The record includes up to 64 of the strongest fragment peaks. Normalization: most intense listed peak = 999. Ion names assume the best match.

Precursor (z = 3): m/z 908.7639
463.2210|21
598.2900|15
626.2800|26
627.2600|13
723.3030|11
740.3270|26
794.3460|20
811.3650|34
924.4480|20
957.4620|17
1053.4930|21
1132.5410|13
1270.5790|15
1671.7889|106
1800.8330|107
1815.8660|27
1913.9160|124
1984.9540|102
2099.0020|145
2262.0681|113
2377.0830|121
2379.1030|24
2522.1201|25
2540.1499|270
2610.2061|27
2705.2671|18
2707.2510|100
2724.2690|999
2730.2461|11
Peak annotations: 463.2210 = b4 | 598.2900 = a5 | 626.2800 = b5 | 723.3030 = b6-NH3 | 740.3270 = b6 | 794.3460 = b7-NH3 | 811.3650 = b7 | 924.4480 = b8 | 957.4620 = y16++ | 1053.4930 = b9 | 1132.5410 = b10-H2O | 1270.5790 = y21++ | 1671.7889 = y14 | 1800.8330 = y15 | 1913.9160 = y16 | 1984.9540 = y17 | 2099.0020 = y18 | 2262.0681 = y19 | 2377.0830 = y20 | 2522.1201 = y21-H2O | 2540.1499 = y21 | 2724.2690 = p
Sequence: IAYDYNALEPFVDTDTM[Oxidation]NIHHTK
Match confidence: probable
Formula: C121H178N30O40S; Theoretical neutral mass: 2723.2537 Da; Neutral mass: 2723.270 Da

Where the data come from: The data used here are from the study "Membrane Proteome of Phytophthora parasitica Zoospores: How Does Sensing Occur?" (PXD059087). The origin of the sample is Phytophthora nicotianae. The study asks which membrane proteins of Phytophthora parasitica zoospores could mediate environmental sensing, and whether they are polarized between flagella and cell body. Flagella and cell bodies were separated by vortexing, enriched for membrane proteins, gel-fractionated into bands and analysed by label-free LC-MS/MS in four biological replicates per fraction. Conditions of this sample: material: zoospore flagella membrane fraction; time: zoospore stage; medium: V8 liquid medium, then 2% water agar for 7 days, zoospores released in water; extract: membrane-enriched (Mem-PER), SDS-PAGE gel band in-gel tryptic digest. Digestion: trypsin. Recorded on timsTOF Pro.